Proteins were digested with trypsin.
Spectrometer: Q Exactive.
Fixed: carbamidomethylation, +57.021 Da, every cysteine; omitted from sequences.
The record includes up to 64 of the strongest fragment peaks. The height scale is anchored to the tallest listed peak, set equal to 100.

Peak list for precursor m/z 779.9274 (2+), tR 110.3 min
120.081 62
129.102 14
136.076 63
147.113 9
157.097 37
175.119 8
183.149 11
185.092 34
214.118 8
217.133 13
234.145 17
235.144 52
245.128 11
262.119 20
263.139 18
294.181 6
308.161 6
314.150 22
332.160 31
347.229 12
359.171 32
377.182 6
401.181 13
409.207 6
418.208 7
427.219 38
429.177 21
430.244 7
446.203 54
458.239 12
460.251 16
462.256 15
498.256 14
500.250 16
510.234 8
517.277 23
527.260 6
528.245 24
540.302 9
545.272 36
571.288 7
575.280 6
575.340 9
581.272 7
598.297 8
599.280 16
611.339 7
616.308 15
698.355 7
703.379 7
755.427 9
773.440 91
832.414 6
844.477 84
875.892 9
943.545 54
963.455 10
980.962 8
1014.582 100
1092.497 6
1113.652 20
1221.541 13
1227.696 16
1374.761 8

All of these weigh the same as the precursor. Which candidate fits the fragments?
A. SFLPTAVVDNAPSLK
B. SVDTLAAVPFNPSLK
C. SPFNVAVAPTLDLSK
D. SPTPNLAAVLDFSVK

The answer is SPFNVAVAPTLDLSK, option C. The counts of b and y ions that match are 2 for A, 2 for B, 17 for C and 3 for D.

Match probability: 99%
Peaks accounted for:
y10 1014.582
y7 773.440
y8 844.477
imm. F 120.081
b4 446.203
y9 943.545
int. PTLD 427.219
a2 157.097
b5 545.272
b2 185.092
int. PFN 359.171
b3 332.160
b5-17 528.245
a5 517.277
b3-18 314.150
b4-17 429.177
int. FN 262.119
y11 1113.652
y2 234.145
y12 1227.696
b6-17 599.280
y4 462.256
b6 616.308
y1-18 129.102
int. PF-28 217.133
int. PFNV 458.239
y3 347.229
int. PF 245.128
int. PTLDL 540.302
y1 147.113
y5 575.340
y7-18 755.427
int. NV 214.118
b6-18 598.297
y13 1374.761
b7-17 698.355
a4 418.208
b5-18 527.260